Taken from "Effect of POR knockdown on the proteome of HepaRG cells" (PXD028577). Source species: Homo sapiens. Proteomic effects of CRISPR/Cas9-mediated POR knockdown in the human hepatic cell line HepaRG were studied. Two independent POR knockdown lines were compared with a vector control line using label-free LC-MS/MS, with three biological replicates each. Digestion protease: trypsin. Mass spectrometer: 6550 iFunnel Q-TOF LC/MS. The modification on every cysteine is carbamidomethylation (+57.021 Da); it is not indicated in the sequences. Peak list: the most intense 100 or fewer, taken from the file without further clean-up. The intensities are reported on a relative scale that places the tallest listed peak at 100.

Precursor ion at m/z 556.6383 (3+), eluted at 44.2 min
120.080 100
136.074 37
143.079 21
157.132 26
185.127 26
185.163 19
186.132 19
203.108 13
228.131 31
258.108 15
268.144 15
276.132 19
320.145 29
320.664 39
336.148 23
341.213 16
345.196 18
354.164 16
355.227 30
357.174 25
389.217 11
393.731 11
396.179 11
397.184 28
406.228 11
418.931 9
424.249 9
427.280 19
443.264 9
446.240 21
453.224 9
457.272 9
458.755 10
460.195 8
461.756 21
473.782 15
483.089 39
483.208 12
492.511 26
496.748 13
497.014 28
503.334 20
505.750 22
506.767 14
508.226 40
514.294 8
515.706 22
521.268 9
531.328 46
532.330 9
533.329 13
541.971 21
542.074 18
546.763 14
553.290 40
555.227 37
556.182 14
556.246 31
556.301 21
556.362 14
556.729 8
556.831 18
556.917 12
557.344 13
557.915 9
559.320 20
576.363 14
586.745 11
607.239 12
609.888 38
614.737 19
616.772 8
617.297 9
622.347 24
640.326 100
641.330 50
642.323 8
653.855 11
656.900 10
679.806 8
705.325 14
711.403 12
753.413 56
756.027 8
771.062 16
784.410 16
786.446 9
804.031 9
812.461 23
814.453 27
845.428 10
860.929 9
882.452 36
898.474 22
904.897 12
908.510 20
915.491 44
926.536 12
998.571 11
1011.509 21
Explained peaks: 406.23 (y4), 553.29 (y5 +F), 640.33 (y6 +S), 320.66 (y6 2+), 753.41 (y7 +I), 882.45 (y8 +E), 389.22 (b4), 446.24 (b5 +G), 559.32 (b6 +L), 786.45 (b8 +VQ), 915.49 (b9 +E), 268.14 (y5-H2O 2+), 496.75 (y9-H2O 2+), 531.33 (a6), 276.13 (GFA internal), 357.17 (VQE internal), 120.08 (Imm-F), 532.33 (a6 isotope), 641.33 (y6 isotope)
Interpretation: LGFAGLVQEISFGTTK - secure, 99%
Modified residues: none | Elemental formula: C77H122N18O23 | Calculated monoisotopic mass: 1666.8930 Da | Precursor error: +0.0 ppm | Backbone bonds with an ion: 8 of 15 | Precursor neutral mass: 1666.893 Da